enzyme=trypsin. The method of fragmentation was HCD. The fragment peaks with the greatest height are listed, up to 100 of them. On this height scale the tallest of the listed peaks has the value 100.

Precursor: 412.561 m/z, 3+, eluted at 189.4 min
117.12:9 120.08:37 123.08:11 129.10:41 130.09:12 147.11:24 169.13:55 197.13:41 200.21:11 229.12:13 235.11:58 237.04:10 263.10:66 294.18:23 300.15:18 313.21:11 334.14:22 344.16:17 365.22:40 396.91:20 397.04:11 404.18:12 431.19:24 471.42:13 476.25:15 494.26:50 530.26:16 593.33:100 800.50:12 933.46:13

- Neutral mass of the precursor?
  1234.661 Da, the result of (m/z minus 1.00728) times 3.

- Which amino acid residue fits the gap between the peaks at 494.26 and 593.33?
  For a gap of 99.07, the match is valine (V), with residue mass 99.07.

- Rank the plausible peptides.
    DFAPVIVEAFK, 0.99

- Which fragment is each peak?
  - 120.08: immonium F
- 129.10: y1-H2O
- 130.09: y1-NH3
- 147.11: y1
- 169.13: internal-PV-CO
- 197.13: internal-PV
- 229.12: internal-VE
- 235.11: a2
- 263.10: b2
- 294.18: y2
- 300.15: internal-VEA
- 334.14: b3
- 365.22: y3
- 431.19: b4
- 476.25: y4-H2O
- 494.26: y4
- 530.26: b5
- 593.33: y5

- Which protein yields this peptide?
  Regulation of nuclear pre-mRNA domain-containing protein 1A (RPRD1A, Q96P16), residues 80 to 90.